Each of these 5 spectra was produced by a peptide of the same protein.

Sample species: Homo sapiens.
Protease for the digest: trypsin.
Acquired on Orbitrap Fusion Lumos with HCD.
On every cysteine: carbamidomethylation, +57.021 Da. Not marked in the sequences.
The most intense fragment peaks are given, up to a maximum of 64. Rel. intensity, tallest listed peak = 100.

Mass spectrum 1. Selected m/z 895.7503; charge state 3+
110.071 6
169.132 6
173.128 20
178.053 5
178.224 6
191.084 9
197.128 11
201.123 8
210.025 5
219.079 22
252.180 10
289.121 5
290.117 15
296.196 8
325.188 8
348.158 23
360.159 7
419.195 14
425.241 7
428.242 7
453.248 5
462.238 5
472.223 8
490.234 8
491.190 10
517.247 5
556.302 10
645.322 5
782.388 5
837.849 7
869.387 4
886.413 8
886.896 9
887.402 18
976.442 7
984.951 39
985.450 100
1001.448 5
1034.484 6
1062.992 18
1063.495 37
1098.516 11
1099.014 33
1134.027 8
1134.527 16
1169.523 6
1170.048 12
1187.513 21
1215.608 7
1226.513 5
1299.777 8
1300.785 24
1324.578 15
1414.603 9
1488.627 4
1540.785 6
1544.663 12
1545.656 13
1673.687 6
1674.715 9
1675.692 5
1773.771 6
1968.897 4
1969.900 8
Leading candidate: SIM(ox)AAAGVPVVEGYHGEDQSDQCLK(+8) [99%]
Ion assignments: 110.071 -> imm(H), 173.128 -> a2, 201.123 -> b2, 290.117 -> int M(ox)AA, 296.196 -> int VPV, 325.188 -> int AGVP, 348.158 -> b3, 419.195 -> b4, 425.241 -> int PVVE, 428.242 -> y3, 462.238 -> a5, 472.223 -> b5-H2O, 490.234 -> b5, 556.302 -> y4, 645.322 -> int PVVEGY, 869.387 -> y7-NH3, 886.413 -> y7, 886.896 -> y15++, 887.402 -> y15++ iso1, 976.442 -> y17-NH3++, 984.951 -> y17++, 1001.448 -> y8, 1034.484 -> y18++, 1062.992 -> y19++, 1063.495 -> y19++ iso1, 1098.516 -> y20++, 1134.027 -> y21++, 1134.527 -> y21++ iso1, 1187.513 -> y10, 1324.578 -> y11, 1544.663 -> y13, 1545.656 -> y13 iso1, 1673.687 -> y14, 1968.897 -> y17, 1969.900 -> y17 iso1

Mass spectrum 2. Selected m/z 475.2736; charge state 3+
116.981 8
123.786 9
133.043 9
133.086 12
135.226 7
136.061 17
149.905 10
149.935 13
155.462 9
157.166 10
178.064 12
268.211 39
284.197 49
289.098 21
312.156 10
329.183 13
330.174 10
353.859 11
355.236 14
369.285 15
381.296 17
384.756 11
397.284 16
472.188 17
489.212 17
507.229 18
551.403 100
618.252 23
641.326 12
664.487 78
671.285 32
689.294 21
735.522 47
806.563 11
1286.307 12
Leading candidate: ESLCQAALGLILK(+8) [99%]
Ion assignments: 133.043 -> imm(C(cam)), 268.211 -> y2, 284.197 -> int LGL, 289.098 -> int CQ, 312.156 -> b3-H2O, 355.236 -> int ALGL, 381.296 -> y3, 397.284 -> int LGLI, 472.188 -> b4-H2O, 489.212 -> int SLCQ, 551.403 -> y5, 618.252 -> b5, 664.487 -> y6, 671.285 -> b6-H2O, 689.294 -> b6, 735.522 -> y7, 806.563 -> y8

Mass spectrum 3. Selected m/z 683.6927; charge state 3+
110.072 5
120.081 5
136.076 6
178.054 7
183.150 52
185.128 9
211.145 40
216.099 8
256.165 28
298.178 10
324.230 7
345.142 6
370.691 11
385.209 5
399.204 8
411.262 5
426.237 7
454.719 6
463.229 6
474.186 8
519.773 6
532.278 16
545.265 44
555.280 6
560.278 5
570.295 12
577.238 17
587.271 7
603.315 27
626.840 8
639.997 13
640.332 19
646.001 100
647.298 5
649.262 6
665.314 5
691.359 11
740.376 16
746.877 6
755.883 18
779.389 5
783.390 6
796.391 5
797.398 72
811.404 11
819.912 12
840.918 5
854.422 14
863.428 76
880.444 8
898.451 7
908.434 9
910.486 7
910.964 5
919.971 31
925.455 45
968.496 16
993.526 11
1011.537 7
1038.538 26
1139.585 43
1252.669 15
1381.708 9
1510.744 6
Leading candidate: IPLSQEEITLQGHAFEAR(+10) [99%]
Ion assignments: 110.072 -> imm(H), 120.081 -> imm(F), 183.150 -> a2, 185.128 -> y1, 211.145 -> b2, 216.099 -> int SQ, 256.165 -> y2, 298.178 -> int PLS, 324.230 -> b3, 345.142 -> int SQE, 370.691 -> y6++, 385.209 -> y3, 399.204 -> y7++, 411.262 -> b4, 426.237 -> int PLSQ, 454.719 -> y8-NH3++, 463.229 -> y8++, 474.186 -> int SQEE, 519.773 -> y9++, 532.278 -> y4, 555.280 -> int PLSQE, 570.295 -> y10++, 603.315 -> y5, 626.840 -> y11++, 646.001 -> y17+++, 691.359 -> y12++, 740.376 -> y6, 746.877 -> y13-H2O++, 755.883 -> y13++, 779.389 -> b7-H2O, 811.404 -> y14-NH3++, 819.912 -> y14++, 854.422 -> y15-H2O++, 863.428 -> y15++, 908.434 -> y8-NH3, 910.486 -> b8, 910.964 -> y16-H2O++, 919.971 -> y16++, 925.455 -> y8, 968.496 -> y17++, 993.526 -> b9-H2O, 1011.537 -> b9, 1038.538 -> y9, 1139.585 -> y10, 1381.708 -> y12

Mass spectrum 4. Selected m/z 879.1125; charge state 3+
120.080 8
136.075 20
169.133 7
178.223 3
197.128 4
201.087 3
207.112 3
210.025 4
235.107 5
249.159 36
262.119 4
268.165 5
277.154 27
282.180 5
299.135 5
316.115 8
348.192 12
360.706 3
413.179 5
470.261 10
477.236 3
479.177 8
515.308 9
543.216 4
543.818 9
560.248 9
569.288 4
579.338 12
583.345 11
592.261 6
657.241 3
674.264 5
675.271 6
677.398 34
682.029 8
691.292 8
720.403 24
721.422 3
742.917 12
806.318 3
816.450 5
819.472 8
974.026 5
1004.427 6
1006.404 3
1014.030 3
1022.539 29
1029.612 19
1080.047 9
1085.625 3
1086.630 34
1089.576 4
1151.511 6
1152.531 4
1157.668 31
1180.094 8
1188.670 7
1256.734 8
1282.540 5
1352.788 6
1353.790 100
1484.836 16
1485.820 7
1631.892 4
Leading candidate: IYAEDPSNNFMPVAGPLVHLSTPR(+10) [99%]
Ion assignments: 120.080 -> imm(F), 136.075 -> imm(Y), 169.133 -> int PV-CO, 197.128 -> int PV, 201.087 -> int AE, 207.112 -> int YA-CO, 235.107 -> int YA, 249.159 -> a2, 262.119 -> int NF, 268.165 -> int PVA, 277.154 -> b2, 282.180 -> y2, 299.135 -> int PSN, 316.115 -> int AED, 348.192 -> b3, 360.706 -> y6++, 413.179 -> int PSNN, 470.261 -> y4, 477.236 -> b4, 479.177 -> int YAED, 515.308 -> y9++, 543.818 -> y10++, 560.248 -> int PSNNF, 579.338 -> y11++, 583.345 -> y5, 592.261 -> b5, 677.398 -> y13++, 691.292 -> int PSNNFM, 720.403 -> y6, 742.917 -> y14++, 816.450 -> y15++, 819.472 -> y7, 1004.427 -> b9, 1014.030 -> y19-NH3++, 1022.539 -> y19++, 1029.612 -> y9, 1080.047 -> y20++, 1086.630 -> y10, 1151.511 -> b10, 1157.668 -> y11, 1180.094 -> y22++, 1256.734 -> y12, 1282.540 -> b11, 1353.790 -> y13, 1484.836 -> y14, 1631.892 -> y15

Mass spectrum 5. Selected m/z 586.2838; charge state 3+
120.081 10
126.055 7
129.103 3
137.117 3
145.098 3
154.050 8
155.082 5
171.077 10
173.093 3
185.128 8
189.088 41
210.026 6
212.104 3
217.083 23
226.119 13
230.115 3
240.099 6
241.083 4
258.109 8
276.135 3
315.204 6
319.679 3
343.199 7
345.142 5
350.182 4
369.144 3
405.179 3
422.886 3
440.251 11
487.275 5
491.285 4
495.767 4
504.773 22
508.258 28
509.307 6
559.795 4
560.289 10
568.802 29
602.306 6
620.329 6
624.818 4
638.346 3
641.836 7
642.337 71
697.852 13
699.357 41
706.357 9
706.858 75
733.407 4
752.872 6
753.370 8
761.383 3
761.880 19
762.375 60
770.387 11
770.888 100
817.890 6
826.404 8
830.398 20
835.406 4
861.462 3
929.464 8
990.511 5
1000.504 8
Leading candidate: SEQEFQEQLESAR(+10)R(+10) [99%]
Ion assignments: 120.081 -> imm(F), 185.128 -> y1, 189.088 -> a2, 217.083 -> b2, 230.115 -> int EQ-CO, 240.099 -> int EQ-H2O, 258.109 -> int EQ, 276.135 -> int FQ, 319.679 -> y5++, 345.142 -> b3, 405.179 -> int QEF, 440.251 -> y7++, 495.767 -> y8-H2O++, 504.773 -> y8++, 509.307 -> y4, 559.795 -> y9-H2O++, 560.289 -> y9-NH3++, 568.802 -> y9++, 638.346 -> y5, 642.337 -> y10++, 697.852 -> y11-H2O++, 706.858 -> y11++, 761.880 -> y12-H2O++, 762.375 -> y12-NH3++, 770.888 -> y12++, 826.404 -> y13-H2O++, 835.406 -> y13++

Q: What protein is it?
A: Methylcrotonoyl-CoA carboxylase subunit alpha, mitochondrial (MCCC1, Q96RQ3).

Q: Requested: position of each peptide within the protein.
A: SIMAAAGVPVVEGYHGEDQSDQCLK (168-192), SEQEFQEQLESARR (220-233), IPLSQEEITLQGHAFEAR (368-385), IYAEDPSNNFMPVAGPLVHLSTPR (386-409), ESLCQAALGLILK (506-518).

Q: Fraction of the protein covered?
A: They cover 13% of the protein, 94 of its 725 residues.